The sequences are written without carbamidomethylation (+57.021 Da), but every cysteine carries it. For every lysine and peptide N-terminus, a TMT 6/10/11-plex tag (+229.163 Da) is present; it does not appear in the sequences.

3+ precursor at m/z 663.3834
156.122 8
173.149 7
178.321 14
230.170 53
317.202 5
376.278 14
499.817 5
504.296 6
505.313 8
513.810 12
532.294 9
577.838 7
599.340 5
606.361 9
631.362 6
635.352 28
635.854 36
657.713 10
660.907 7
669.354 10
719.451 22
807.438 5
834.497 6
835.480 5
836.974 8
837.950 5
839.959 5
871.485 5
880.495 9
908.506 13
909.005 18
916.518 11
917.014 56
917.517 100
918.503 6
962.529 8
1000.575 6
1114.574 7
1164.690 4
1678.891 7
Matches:
1. SSQHKQDLTEK: 99%
Formula: C77[13C]12H149N20[15N]3O27; Calculated monoisotopic mass: 1987.1307 Da; Precursor mass error: -1.2 ppm; Intensity explained: 42%; Bonds covered: 9 of 10; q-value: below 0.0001; Species: Homo sapiens; Precursor neutral mass: 1987.128 Da
Fragment assignments:
156.122 8 unknown
173.149 7 unknown
178.321 14 unknown
230.170 53 whole tag
317.202 5 b1
376.278 14 y1
499.817 5 unknown
504.296 6 a3
505.313 8 y2
513.810 12 b5^2+
532.294 9 b3
577.838 7 b6^2+
599.340 5 unknown
606.361 9 y3
631.362 6 unknown
635.352 28 b7^2+
635.854 36 b7^2+ isotope
657.713 10 precursor-NH3^3+
660.907 7 unknown
669.354 10 b4
719.451 22 y4
807.438 5 unknown
834.497 6 unknown
835.480 5 unknown
836.974 8 unknown
837.950 5 unknown
839.959 5 unknown
871.485 5 unknown
880.495 9 unknown
908.506 13 unknown
909.005 18 unknown
916.518 11 unknown
917.014 56 unknown
917.517 100 unknown
918.503 6 unknown
962.529 8 y6
1000.575 6 unknown
1114.574 7 unknown
1164.690 4 unknown
1678.891 7 unknown

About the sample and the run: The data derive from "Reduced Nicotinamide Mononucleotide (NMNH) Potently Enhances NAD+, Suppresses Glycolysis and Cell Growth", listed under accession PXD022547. The sample derives from Homo sapiens. Recorded for this sample: material: cultured cells. Digest: trypsin. Recorded with HCD fragmentation (instrument: Orbitrap Fusion Lumos).